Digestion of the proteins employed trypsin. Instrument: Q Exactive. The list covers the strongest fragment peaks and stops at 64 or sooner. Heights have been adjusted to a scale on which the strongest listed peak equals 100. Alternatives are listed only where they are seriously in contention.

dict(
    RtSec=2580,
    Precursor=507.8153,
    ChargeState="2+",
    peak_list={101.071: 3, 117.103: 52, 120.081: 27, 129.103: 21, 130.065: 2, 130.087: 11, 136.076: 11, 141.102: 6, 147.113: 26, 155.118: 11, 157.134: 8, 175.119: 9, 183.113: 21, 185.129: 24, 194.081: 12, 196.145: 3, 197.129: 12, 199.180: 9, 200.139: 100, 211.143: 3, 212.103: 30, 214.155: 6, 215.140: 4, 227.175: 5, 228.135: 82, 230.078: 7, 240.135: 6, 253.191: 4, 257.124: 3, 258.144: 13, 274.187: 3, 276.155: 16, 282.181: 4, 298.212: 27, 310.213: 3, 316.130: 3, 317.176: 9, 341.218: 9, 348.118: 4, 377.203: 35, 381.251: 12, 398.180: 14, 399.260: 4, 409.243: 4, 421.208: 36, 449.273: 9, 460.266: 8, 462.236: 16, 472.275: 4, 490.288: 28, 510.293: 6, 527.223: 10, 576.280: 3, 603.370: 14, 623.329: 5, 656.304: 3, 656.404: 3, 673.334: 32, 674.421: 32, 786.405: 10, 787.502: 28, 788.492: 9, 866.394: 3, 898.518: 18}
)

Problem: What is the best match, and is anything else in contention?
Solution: VQIALLTEK 0.99

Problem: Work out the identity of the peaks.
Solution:
mz,ion
101.071,immonium Q
129.103,y1-H2O
130.087,y1-NH3
147.113,y1
157.134,internal-IA-CO
185.129,internal-IA
197.129,internal-LT-H2O
199.180,internal-LL-CO
200.139,a2
215.140,internal-LT
227.175,internal-LL
228.135,b2
258.144,y2-H2O
276.155,y2
298.212,internal-IAL
341.218,b3
377.203,y3
399.260,internal-ALLT
449.273,y8-H2O²⁺
472.275,y4-H2O
490.288,y4
603.370,y5
656.404,y6-H2O
898.518,y8-NH3

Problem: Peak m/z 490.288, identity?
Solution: m/z 490.288: y4, the last 4 residues (LTEK), charge 1+.